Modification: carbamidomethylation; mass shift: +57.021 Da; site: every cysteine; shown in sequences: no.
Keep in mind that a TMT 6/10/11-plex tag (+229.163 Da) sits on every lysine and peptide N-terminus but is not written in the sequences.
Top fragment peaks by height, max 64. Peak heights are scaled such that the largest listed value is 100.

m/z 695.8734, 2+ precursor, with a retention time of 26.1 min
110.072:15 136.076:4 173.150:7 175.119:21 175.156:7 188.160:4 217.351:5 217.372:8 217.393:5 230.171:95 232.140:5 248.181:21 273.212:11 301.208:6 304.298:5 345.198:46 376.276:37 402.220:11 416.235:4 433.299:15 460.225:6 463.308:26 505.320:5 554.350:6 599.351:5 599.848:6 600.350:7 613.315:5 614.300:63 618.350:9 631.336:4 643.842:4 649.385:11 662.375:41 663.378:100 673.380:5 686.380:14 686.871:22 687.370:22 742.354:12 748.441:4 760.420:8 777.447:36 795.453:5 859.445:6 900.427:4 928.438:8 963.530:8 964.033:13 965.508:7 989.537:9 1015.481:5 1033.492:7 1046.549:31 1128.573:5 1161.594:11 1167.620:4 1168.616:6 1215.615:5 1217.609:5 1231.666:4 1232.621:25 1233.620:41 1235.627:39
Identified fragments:
mz,ion
376.28,y1
463.31,y2
649.39,y3
1046.55,y7
345.20,b1
742.35,b5
928.44,b6
402.22,y5-NH3²⁺
686.87,p-H2O²⁺
230.17,cleaved tag
687.37,p-H2O²⁺ 13C
Leading candidate: DPENGWSK
Match confidence: 90%
Also possible: none found
Modified residues: only the fixed ones
Calculated mass: 1389.7294 Da
Bonds covered: 4 of 7
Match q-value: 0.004
Protein: Kelch-like protein 31 (Klhl31, A6I1G5)
Residues: 340-347
Organism: Rattus norvegicus

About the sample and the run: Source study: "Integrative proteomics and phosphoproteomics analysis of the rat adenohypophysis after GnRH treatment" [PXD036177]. The sample is from Rattus norvegicus. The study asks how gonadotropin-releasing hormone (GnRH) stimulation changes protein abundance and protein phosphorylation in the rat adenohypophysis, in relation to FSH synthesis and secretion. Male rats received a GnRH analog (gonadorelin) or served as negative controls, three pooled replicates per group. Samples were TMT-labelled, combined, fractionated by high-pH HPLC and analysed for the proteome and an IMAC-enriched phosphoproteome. Conditions of this sample: material: adenohypophysis; multiplexed conditions: negative control and GnRH (gonadorelin) treated. The protease here was trypsin. Acquisition: HCD on Q Exactive HF.